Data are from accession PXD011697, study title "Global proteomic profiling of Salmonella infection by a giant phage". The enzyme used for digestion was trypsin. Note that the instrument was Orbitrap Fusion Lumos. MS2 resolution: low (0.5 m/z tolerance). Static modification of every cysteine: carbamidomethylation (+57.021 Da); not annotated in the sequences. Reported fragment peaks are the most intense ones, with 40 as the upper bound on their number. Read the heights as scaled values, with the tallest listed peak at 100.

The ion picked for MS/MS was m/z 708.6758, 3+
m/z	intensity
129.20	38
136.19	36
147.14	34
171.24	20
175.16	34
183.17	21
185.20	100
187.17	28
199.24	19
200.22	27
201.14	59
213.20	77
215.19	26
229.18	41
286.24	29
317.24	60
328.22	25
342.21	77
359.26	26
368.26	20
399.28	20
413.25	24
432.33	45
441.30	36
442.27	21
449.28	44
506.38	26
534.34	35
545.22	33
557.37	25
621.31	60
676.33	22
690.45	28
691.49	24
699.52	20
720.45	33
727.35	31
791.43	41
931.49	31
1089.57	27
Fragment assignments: 175.16 [y1]; 359.26 [y3]; 506.38 [y4]; 621.31 [y5]; 720.45 [y6]; 791.43 [y7]; 213.20 [b2]; 342.21 [b3]; 441.30 [b4]; 185.20 [a2]; 413.25 [a4]
Ranking: {"IVEVLGDNM(ox)GTGMAVDM(ox)ALR": "50%", "IVEVLGDNMGTGM(ox)AVDM(ox)ALR": "50%"}
Observed mass: 2123.006 Da